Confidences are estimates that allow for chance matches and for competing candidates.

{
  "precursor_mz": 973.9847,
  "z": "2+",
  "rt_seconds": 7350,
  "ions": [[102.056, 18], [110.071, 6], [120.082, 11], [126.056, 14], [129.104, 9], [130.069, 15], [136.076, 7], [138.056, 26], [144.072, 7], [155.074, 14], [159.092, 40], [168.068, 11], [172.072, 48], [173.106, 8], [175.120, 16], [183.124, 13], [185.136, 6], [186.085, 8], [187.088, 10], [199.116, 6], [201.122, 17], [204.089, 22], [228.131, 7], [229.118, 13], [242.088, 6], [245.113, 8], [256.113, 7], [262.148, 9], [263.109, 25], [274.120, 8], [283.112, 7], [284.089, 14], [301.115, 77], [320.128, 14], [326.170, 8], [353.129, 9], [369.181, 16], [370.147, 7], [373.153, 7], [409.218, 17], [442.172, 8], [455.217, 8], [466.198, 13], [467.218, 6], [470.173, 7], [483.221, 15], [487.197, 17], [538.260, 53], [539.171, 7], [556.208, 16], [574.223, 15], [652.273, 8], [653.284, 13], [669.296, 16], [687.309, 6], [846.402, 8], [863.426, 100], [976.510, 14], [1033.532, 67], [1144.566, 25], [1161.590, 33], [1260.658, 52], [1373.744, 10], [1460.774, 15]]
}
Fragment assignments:
175.120 → y1
262.148 → y2
409.218 → y3
538.260 → y4
653.284 → y5
863.426 → y7
976.510 → y8
1033.532 → y9
1161.590 → y10
1260.658 → y11
1373.744 → y12
1460.774 → y13
172.072 → b2
301.115 → b3
487.197 → b4
574.223 → b5
687.309 → b6
846.402 → y7-NH3
1144.566 → y10-NH3
284.089 → b3-NH3
470.173 → b4-NH3
556.208 → b5-H2O
669.296 → b6-H2O
201.122 → int(SI)
229.118 → int(ID)
274.120 → int(WS)
326.170 → int(PID)
373.153 → int(GEW)
455.217 → int(PIDE)
102.056 → imm E
120.082 → imm F
159.092 → imm W
Match: NGEWSIVQGLPIDEFSR (prob. 99%)
Mods: none
Molecular formula: C87H131N23O28
Monoisotopic mass: 1945.9534 Da
Precursor error: +0.7 ppm
Bond coverage: 14 of 16
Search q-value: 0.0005

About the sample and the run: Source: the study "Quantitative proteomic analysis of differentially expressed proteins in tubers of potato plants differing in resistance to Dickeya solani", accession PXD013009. Taxonomy: Solanum tuberosum. Proteolytic enzyme: trypsin. Instrument | Q Exactive.